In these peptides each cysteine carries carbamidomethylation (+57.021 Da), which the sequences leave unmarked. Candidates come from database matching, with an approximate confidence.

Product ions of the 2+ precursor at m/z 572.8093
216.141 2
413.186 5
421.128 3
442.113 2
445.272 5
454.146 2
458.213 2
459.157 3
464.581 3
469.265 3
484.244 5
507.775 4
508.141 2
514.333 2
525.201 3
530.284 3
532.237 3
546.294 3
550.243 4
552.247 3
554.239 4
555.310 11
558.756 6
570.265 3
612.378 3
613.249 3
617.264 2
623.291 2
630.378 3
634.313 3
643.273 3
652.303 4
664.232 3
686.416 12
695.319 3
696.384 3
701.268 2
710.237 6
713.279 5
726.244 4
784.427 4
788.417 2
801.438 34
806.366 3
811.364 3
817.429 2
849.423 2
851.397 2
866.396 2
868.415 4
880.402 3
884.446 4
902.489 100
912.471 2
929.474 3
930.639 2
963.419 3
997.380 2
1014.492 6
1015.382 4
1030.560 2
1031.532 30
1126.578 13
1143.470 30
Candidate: LETDLQNALK
Probability: 99%
Modified residues: none; Formula: C49H85N13O18; Precursor mass error: -8.3 ppm; Explained intensity: 44%; Bond coverage: 5 of 9; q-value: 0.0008; Source protein: Uncharacterized protein (PDIGIT_LOCUS14307, A0A9W4URQ4); Protein positions: 264-273; Order not fixed by the main ion series: L5-Q6, N7-K10
Labelled peaks: 445.272: y4, 686.416: y6, 801.438: y7, 902.489: y8, 1031.532: y9

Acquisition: Sampled organism(s): Periconia digitata. Mycelium ground in liquid nitrogen, sequential Tris/NaCl/urea/guanidine extraction, reduction, alkylation, trypsin digestion, C18 cleanup; nanoUHPLC timsTOF Pro PASEF DDA, Aurora C18 column, 57 min gradient. The sample: strain: Y3 (CNCM I-4278); material: mycelium. Proteins were subjected to digestion with trypsin. The measurements were made on timsTOF Pro.